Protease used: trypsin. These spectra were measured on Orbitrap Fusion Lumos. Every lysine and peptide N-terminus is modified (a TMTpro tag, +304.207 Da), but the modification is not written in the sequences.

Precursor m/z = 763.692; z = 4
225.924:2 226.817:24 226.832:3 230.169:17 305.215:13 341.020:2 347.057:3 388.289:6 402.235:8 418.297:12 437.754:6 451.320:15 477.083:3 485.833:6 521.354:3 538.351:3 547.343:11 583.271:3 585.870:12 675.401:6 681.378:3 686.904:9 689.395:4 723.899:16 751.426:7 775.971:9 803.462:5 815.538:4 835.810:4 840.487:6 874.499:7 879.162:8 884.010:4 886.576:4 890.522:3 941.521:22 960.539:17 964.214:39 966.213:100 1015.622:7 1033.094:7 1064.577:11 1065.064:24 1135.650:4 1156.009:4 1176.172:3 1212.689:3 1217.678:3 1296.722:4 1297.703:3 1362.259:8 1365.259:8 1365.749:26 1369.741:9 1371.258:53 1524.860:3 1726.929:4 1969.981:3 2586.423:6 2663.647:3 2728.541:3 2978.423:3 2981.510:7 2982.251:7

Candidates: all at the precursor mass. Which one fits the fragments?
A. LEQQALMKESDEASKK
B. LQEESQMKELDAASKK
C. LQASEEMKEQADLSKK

Selected: A, LEQQALMKESDEASKK. b and y ions matched in the spectrum: 17 for A, 5 for B and 3 for C.

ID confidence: 99%
Marked peaks: 941.52 -> b11 2+; 451.32 -> y1; 305.22 -> intact tag; 585.87 -> y5 2+; 418.30 -> b1; 547.34 -> b2; 775.97 -> b8 2+; 686.90 -> y7 2+; 874.50 -> b5; 751.43 -> y8 2+; 1033.09 -> y10 2+; 675.40 -> b3; 840.49 -> b9 2+; 485.83 -> y3 2+; 803.46 -> b4; 835.81 -> y14 3+; 884.01 -> b10 2+; 521.35 -> y4 2+